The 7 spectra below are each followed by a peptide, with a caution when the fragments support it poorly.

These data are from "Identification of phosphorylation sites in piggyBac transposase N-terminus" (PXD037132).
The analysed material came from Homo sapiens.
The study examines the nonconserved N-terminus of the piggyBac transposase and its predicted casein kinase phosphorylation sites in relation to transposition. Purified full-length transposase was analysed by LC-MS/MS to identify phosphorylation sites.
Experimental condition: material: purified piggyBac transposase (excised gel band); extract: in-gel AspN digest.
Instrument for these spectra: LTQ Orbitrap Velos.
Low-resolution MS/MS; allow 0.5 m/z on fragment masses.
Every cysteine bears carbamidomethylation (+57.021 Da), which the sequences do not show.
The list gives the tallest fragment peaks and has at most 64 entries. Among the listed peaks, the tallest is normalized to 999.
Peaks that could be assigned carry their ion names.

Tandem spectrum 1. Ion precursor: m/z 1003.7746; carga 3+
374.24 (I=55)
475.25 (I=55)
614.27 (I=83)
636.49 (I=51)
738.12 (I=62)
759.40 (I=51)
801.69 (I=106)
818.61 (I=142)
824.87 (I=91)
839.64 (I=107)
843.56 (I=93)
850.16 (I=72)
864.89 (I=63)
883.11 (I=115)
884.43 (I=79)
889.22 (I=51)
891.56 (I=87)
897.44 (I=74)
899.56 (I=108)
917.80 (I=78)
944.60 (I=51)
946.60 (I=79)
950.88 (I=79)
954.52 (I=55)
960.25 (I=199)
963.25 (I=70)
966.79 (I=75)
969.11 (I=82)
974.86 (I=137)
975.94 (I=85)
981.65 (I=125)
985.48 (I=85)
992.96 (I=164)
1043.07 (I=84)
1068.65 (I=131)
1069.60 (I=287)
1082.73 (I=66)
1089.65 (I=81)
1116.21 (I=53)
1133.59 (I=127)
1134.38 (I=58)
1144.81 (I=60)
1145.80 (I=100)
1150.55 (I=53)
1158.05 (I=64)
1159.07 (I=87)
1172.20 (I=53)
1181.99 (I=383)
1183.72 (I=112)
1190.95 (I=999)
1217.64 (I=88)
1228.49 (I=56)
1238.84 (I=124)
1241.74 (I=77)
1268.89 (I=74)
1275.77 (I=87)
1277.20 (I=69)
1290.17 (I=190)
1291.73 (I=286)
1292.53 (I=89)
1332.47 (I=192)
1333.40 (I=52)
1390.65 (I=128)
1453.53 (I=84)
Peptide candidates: unknown

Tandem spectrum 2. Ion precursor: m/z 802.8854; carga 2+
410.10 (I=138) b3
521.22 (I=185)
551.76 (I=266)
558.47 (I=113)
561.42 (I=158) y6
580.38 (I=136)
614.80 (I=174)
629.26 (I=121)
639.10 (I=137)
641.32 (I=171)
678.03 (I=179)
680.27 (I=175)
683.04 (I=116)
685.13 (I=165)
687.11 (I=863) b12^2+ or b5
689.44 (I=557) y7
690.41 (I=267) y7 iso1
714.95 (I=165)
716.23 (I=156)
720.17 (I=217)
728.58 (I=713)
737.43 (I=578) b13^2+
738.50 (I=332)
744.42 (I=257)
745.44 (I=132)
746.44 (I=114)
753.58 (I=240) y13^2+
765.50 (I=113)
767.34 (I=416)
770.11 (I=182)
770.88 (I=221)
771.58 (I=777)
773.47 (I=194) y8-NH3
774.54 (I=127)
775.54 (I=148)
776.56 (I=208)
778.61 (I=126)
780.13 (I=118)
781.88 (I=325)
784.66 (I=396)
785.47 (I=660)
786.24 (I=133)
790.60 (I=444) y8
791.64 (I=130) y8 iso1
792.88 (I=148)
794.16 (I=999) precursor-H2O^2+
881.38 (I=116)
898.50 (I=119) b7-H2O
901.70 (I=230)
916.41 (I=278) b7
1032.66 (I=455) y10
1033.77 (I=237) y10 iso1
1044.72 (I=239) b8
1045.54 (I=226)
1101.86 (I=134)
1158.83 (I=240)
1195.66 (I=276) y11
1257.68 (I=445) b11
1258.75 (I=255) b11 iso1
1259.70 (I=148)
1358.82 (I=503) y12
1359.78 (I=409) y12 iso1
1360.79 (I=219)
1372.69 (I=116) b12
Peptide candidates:
1) VM[+15.9949]YYNQTKGGVDTL | very high
Theoretical neutral mass: 1603.7552 Da
Residues the ladder does not order: N5-Q6, G9-V11

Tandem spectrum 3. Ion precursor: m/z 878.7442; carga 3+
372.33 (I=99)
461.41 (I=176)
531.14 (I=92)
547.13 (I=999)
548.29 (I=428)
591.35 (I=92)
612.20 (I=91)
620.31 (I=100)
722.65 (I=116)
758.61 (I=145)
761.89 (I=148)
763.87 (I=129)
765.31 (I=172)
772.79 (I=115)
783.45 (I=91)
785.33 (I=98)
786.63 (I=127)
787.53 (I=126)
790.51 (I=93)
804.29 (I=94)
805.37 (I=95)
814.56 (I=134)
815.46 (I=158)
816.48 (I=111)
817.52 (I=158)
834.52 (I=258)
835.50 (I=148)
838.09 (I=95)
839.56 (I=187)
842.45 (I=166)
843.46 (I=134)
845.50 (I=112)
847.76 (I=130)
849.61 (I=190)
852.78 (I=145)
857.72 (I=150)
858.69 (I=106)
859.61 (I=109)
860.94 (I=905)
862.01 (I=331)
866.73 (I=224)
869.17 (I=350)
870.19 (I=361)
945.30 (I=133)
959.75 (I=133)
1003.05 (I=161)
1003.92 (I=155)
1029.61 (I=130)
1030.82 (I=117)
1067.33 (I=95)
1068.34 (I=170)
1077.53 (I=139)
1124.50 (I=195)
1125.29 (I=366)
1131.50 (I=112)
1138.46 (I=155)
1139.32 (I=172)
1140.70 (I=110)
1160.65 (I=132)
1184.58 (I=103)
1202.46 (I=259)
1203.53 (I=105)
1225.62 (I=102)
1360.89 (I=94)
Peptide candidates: no reliable match

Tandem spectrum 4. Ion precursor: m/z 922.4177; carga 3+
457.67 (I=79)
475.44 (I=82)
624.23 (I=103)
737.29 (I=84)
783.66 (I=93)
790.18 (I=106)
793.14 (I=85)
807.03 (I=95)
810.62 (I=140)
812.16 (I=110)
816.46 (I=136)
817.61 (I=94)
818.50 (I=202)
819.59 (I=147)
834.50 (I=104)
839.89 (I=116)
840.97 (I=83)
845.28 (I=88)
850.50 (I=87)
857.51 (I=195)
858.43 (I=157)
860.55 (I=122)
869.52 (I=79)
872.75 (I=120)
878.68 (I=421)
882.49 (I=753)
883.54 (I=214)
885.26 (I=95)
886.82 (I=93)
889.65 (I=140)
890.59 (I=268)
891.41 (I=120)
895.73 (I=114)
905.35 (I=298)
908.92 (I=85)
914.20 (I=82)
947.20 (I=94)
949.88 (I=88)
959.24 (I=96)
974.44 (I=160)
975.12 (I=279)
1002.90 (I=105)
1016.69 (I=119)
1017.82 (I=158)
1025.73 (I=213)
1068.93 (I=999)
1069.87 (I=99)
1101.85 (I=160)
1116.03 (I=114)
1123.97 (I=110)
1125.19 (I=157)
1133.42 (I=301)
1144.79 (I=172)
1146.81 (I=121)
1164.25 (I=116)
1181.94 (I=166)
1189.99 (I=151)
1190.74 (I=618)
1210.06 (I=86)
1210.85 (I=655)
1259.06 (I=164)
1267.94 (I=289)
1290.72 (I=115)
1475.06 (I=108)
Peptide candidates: not identified

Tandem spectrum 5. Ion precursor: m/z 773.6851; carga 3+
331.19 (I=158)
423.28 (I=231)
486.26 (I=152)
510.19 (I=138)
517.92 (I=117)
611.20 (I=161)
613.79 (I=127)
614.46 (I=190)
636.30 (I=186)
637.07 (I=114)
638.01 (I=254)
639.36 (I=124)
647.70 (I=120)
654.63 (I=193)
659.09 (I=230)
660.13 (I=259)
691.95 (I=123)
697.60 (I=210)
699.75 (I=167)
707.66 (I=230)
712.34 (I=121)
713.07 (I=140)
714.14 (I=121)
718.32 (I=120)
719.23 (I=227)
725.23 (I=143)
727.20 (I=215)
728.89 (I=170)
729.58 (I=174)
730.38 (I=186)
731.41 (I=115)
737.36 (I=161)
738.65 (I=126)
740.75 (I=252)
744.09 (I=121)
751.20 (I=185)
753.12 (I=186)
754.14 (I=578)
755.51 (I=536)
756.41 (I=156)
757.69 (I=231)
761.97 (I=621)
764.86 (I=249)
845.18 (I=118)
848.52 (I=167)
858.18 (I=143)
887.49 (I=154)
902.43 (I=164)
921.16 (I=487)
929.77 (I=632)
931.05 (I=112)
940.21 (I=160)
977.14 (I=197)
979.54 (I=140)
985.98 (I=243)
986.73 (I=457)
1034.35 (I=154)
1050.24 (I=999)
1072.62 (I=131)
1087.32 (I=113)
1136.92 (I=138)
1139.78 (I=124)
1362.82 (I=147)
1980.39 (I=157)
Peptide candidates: unidentified

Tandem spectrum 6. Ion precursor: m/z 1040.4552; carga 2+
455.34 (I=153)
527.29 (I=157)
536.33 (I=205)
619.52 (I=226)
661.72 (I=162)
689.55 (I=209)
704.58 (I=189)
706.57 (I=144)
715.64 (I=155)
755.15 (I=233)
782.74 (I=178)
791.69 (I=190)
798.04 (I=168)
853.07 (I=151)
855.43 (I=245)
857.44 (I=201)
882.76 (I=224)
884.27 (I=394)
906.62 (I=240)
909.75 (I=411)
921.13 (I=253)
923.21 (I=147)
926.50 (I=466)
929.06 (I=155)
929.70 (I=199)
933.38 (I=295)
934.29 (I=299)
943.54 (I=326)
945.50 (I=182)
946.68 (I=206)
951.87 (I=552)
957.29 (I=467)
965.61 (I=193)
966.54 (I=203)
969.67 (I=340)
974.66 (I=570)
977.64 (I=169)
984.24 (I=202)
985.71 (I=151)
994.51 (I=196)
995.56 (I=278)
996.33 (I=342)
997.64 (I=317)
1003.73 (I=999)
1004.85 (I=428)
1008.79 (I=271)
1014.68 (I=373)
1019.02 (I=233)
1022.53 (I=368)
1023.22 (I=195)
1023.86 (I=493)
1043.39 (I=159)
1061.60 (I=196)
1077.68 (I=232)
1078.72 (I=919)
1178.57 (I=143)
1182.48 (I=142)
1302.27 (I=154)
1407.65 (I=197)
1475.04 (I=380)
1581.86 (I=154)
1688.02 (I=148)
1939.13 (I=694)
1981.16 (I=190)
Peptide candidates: no peptide assigned

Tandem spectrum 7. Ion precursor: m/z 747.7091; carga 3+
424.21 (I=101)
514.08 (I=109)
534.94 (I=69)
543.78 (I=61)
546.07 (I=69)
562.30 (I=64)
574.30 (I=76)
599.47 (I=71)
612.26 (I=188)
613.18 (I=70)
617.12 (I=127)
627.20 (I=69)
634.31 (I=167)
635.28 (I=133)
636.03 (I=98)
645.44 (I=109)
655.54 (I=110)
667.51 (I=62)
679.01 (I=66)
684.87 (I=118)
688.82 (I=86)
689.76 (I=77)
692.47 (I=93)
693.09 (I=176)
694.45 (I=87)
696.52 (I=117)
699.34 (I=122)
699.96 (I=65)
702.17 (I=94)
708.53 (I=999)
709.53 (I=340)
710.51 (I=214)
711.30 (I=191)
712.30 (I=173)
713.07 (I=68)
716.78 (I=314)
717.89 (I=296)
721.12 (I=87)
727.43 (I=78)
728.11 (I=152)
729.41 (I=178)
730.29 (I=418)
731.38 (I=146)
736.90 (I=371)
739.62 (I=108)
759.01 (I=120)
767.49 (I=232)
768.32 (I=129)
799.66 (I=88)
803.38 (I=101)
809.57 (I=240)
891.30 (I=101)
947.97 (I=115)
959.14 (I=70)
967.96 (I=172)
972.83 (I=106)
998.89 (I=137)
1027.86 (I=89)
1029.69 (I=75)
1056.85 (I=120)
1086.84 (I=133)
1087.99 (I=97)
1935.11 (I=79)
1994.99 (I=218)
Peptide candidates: unidentified